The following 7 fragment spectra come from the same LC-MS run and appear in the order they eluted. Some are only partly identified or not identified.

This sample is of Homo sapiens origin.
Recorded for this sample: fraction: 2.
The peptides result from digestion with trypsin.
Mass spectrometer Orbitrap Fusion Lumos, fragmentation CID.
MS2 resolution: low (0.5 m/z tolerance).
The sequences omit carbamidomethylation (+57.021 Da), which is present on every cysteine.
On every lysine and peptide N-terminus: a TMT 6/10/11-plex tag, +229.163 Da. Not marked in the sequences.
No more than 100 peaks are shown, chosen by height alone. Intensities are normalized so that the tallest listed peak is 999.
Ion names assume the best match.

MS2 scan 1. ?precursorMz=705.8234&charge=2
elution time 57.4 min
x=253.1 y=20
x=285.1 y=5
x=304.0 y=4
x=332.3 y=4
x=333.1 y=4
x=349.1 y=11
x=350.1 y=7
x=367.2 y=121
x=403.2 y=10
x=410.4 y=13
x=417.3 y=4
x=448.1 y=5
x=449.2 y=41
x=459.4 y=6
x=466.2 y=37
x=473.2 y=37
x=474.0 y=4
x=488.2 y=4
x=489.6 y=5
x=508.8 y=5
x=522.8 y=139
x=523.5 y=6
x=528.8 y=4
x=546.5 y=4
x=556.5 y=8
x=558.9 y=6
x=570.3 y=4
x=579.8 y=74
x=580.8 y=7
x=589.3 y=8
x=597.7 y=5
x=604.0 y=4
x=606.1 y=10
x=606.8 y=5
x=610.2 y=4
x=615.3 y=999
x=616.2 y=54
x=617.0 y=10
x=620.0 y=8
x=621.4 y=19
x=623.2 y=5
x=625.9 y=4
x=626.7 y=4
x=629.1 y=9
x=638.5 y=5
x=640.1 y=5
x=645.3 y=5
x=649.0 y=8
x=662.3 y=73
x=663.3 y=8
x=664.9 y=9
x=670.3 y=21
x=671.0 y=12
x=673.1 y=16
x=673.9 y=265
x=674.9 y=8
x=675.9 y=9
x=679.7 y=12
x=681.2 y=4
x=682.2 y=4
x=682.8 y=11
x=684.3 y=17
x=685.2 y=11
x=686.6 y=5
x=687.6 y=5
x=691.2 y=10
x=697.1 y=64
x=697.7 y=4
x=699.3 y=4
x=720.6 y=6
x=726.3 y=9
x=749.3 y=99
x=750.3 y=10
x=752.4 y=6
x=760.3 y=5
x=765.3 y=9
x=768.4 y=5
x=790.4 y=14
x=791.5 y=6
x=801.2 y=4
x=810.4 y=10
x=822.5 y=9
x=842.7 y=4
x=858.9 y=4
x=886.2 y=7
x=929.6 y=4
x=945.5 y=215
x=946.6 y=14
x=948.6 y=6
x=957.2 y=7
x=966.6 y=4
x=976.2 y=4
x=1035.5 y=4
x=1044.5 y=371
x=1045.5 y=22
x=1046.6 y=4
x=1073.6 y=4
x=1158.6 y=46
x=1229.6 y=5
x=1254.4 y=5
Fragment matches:
| m/z | ion |
|---|---|
| 253.1 | y2 |
| 367.2 | y3 |
| 466.2 | y4 |
| 662.3 | y6 |
| 749.3 | b4 |
| 945.5 | b6 |
| 1044.5 | b7 |
| 1158.6 | b8 |
| 449.2 | y4-NH3 |
| 697.1 | p-H2O^2 |
| 663.3 | y6 isotope |
| 750.3 | b4 isotope |
| 946.6 | b6 isotope |
| 1045.5 | b7 isotope |
First choice: DDECPVVNAY
Certainty: highly likely

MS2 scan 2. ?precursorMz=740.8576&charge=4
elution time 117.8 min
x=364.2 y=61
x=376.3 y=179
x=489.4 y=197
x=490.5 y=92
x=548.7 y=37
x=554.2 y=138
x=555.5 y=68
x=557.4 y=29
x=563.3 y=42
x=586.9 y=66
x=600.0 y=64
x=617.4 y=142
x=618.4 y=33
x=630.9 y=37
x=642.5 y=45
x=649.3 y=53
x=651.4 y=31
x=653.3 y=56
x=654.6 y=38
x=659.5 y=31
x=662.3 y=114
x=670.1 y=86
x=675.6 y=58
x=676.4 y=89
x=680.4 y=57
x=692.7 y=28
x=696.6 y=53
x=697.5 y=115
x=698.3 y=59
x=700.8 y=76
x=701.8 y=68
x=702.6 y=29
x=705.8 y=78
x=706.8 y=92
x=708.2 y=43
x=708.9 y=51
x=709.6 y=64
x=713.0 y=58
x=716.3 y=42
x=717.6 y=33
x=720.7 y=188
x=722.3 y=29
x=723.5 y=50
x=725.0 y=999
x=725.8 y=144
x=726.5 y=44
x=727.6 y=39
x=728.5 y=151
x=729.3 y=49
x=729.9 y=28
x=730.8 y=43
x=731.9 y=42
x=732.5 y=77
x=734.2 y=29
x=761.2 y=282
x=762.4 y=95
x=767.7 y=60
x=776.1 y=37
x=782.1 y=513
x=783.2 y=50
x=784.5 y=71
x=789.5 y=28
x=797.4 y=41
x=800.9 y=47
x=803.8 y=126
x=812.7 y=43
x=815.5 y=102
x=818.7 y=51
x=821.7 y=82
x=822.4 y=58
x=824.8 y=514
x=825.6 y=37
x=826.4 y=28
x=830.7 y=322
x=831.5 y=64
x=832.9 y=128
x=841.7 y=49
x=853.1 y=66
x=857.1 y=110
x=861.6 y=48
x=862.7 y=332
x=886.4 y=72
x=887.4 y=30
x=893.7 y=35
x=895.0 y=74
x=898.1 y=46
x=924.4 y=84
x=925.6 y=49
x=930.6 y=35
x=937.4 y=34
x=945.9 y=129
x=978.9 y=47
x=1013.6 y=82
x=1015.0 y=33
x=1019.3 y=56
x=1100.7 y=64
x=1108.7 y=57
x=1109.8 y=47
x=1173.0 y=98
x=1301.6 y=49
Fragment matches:
| m/z | ion |
|---|---|
| 376.3 | y1 |
| 489.4 | y2 |
| 617.4 | y3 |
| 782.1 | y10^2 |
| 830.7 | y11^2 |
| 945.9 | y13^2 |
| 563.3 | b3 |
| 662.3 | b4 |
| 924.4 | b6 |
| 1301.6 | b9 |
| 832.9 | b12^2 |
| 728.5 | y4-NH3 |
| 618.4 | y3 isotope |
| 925.6 | b6 isotope |
First choice: GFEVVYM(ox)TEPIDEYCVQQLK, carrying a calcium ion in place of two protons (+37.947 Da) at an undetermined site
Certainty: highly likely

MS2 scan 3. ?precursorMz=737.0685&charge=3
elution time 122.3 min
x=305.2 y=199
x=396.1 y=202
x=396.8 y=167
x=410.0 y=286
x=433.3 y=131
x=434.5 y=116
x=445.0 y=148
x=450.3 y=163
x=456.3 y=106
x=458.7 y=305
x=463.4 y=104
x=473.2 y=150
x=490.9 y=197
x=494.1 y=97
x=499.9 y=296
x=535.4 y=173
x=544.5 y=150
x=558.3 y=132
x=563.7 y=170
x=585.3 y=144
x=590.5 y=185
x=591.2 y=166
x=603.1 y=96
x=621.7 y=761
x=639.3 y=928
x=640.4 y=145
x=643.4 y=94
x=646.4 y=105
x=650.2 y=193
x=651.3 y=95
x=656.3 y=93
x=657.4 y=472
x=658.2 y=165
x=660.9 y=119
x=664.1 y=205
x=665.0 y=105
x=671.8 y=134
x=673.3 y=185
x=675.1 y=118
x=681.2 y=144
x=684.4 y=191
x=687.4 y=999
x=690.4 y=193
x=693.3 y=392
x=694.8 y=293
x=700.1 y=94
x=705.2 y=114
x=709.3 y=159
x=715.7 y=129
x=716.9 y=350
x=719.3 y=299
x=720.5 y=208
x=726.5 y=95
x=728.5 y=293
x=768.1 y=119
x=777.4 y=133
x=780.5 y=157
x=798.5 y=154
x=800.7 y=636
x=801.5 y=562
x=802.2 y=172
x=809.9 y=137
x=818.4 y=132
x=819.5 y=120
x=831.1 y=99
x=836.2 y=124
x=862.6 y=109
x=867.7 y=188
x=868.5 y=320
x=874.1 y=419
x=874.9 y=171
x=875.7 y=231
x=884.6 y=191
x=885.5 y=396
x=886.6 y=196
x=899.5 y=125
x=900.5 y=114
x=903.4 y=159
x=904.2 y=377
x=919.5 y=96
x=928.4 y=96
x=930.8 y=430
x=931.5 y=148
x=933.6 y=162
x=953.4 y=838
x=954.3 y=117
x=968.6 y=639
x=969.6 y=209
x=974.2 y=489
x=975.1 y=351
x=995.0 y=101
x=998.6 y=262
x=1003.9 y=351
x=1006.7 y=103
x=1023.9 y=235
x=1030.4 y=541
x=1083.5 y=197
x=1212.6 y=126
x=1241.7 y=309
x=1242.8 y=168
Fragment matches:
| m/z | ion |
|---|---|
| 305.2 | y3 |
| 968.6 | y10 |
| 1083.5 | y11 |
| 456.3 | b2 |
| 585.3 | b3 |
| 684.4 | b4 |
| 798.5 | b6 |
| 885.5 | b7 |
| 998.6 | b8 |
| 1241.7 | b10 |
| 621.7 | b10^2 |
| 903.4 | b16^2 |
| 953.4 | b17^2 |
| 1003.9 | b18^2 |
| 780.5 | b6-H2O |
| 886.6 | b7 isotope |
| 969.6 | y10 isotope |
| 1242.8 | b10 isotope |
First choice: ILEVGGSLQDPPGELAVTAN
Certainty: highly likely

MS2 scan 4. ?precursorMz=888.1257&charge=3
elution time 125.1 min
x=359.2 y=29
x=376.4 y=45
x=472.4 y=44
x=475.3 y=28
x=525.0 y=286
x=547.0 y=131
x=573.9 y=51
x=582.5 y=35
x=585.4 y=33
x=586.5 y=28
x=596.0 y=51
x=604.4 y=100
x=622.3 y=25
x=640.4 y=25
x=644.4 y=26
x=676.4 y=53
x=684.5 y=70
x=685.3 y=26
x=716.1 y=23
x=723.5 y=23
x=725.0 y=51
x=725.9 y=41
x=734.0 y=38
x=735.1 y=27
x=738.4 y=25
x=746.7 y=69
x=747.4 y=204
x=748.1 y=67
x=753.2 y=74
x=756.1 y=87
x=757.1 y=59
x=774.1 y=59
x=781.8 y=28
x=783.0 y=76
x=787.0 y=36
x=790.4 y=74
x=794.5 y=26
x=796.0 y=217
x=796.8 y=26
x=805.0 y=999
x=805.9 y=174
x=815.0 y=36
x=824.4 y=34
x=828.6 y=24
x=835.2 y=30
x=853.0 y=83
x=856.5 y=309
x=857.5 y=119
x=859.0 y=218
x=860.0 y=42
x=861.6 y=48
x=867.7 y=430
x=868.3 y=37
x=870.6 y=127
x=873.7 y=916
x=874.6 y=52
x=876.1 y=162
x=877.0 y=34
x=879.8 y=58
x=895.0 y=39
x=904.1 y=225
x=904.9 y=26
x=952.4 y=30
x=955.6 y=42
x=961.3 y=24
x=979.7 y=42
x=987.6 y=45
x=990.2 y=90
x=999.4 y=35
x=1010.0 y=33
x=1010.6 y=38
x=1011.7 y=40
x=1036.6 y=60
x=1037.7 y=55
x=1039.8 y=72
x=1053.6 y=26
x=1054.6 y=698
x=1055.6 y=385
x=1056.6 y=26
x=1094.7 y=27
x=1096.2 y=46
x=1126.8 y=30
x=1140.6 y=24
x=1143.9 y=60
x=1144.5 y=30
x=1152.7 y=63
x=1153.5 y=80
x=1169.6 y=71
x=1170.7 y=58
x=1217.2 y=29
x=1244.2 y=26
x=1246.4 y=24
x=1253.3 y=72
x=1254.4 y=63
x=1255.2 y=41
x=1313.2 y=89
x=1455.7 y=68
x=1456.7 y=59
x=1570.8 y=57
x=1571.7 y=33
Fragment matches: no ion series assigned
First choice: unknown

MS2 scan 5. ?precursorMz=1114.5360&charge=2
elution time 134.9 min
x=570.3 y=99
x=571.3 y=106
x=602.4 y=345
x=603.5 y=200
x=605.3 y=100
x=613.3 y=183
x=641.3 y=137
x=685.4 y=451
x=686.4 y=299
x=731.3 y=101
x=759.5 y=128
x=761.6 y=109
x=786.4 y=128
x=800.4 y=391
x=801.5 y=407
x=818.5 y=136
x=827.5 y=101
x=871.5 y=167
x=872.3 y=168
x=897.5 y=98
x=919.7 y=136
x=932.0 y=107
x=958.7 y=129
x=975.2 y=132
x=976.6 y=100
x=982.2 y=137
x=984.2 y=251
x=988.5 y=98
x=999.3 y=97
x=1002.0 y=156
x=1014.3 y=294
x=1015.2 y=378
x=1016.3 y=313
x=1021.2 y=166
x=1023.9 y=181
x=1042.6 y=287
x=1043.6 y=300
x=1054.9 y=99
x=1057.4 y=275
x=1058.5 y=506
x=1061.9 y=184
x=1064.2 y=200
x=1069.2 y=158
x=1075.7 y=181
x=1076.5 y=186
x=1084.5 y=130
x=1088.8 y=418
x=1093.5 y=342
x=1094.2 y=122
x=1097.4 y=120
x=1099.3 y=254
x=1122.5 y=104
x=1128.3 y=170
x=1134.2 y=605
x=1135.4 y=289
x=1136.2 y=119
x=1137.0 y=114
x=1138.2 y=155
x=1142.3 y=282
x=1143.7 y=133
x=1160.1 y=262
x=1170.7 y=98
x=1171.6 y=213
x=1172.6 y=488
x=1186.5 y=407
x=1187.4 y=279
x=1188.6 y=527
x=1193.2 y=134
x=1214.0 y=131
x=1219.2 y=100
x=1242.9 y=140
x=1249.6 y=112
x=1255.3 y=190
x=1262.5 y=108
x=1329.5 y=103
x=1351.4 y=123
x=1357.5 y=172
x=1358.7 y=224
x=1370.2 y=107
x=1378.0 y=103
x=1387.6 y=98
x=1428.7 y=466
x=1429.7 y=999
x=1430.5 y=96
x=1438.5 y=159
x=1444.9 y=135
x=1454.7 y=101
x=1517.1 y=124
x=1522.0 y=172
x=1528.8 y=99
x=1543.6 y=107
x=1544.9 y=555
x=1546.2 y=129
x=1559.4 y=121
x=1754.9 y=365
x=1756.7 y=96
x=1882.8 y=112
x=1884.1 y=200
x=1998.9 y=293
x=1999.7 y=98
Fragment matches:
| m/z | ion |
|---|---|
| 685.4 | y6 |
| 800.4 | y7 |
| 871.5 | y8 |
| 1057.4 | y9 |
| 1186.5 | y10 |
| 686.4 | b4 |
| 1042.6 | b8 |
| 1171.6 | b9 |
| 1428.7 | b11 |
| 1882.8 | y17-NH3 |
| 1143.7 | a9 |
| 1187.4 | y10 isotope |
First choice: VWGNVGTVEWADPIEDPD
Certainty: about even

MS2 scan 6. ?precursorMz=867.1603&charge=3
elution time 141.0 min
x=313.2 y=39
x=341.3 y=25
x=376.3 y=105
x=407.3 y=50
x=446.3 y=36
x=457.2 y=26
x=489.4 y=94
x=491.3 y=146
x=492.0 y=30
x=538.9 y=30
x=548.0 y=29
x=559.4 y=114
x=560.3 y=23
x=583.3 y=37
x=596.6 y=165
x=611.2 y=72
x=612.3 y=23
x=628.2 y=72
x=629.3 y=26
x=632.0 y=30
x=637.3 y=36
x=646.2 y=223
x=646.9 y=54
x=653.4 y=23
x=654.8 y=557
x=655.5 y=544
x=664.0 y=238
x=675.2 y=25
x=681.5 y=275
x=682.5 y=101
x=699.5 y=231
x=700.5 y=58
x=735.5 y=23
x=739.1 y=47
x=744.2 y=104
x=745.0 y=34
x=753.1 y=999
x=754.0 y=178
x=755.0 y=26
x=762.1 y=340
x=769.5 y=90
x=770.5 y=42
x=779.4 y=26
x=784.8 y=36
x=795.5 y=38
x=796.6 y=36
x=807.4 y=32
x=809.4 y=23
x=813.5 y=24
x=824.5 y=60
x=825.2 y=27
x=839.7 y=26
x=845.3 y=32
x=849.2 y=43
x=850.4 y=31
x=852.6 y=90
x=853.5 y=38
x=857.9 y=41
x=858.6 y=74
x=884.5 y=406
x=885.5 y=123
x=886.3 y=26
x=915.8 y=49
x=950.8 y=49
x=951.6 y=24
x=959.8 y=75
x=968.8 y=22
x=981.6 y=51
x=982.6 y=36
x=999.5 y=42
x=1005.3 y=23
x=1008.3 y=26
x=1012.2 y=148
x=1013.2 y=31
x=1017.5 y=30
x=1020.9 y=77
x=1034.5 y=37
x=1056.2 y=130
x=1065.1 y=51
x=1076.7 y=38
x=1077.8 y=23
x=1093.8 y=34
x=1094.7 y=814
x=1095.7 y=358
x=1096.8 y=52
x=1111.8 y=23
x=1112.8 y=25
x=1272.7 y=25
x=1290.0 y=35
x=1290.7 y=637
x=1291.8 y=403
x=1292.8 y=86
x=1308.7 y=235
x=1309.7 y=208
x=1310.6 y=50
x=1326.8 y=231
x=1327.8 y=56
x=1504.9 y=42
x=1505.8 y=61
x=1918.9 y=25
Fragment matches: no ion series assigned
First choice: no reliable match

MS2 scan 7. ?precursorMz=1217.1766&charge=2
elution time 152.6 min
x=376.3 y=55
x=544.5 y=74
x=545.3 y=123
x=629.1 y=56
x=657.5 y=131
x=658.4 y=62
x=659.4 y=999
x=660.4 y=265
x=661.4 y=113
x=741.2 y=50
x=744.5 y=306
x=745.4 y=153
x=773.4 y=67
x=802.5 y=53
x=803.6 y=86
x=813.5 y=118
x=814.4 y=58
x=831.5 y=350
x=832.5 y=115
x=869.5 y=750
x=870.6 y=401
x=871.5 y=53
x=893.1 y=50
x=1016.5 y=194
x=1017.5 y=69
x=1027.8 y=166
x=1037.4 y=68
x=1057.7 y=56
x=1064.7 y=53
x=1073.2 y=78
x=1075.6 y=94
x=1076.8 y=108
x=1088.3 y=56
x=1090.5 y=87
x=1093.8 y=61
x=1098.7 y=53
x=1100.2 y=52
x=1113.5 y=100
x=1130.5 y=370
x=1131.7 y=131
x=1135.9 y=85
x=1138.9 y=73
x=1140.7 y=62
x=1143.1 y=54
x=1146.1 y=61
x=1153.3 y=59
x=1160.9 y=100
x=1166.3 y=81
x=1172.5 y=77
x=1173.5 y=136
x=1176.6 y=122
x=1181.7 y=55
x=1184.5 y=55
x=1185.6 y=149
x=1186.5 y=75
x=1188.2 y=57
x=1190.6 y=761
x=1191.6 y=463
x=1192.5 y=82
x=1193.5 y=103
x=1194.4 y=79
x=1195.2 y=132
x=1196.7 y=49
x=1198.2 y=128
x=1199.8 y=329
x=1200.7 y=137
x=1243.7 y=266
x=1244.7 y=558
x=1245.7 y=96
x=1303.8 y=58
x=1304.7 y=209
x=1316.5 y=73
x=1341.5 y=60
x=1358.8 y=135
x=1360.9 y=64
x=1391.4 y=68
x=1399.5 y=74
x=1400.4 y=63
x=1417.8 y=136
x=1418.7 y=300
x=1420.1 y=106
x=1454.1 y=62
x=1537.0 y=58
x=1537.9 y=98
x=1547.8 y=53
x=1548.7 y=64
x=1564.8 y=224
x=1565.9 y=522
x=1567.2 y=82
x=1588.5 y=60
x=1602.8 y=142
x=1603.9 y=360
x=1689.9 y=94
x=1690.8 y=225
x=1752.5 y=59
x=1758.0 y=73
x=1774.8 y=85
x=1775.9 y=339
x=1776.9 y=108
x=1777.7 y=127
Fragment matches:
| m/z | ion |
|---|---|
| 376.3 | y1 |
| 659.4 | y4 |
| 869.5 | y6 |
| 1016.5 | y7 |
| 1130.5 | y8 |
| 1243.7 | y9 |
| 1358.8 | y10 |
| 1602.8 | y12 |
| 1689.9 | y13 |
| 1776.9 | y14 |
| 657.5 | b4 |
| 744.5 | b5 |
| 831.5 | b6 |
| 1075.6 | b8 |
| 1190.6 | b9 |
| 1303.8 | b10 |
| 1417.8 | b11 |
| 1564.8 | b12 |
| 1774.8 | b14 |
| 545.3 | y3-NH3 |
| 1113.5 | y8-NH3 |
| 813.5 | b6-H2O |
| 1057.7 | b8-H2O |
| 1547.8 | b12-NH3 |
| 1758.0 | b14-NH3 |
| 658.4 | b4 isotope |
| 660.4 | y4 isotope |
| 745.4 | b5 isotope |
| 832.5 | b6 isotope |
| 870.6 | y6 isotope |
| 1017.5 | y7 isotope |
| 1131.7 | y8 isotope |
| 1191.6 | b9 isotope |
| 1777.7 | y14 isotope |
First choice: SLNLSSPFDLNFPLPGEK
Certainty: almost certain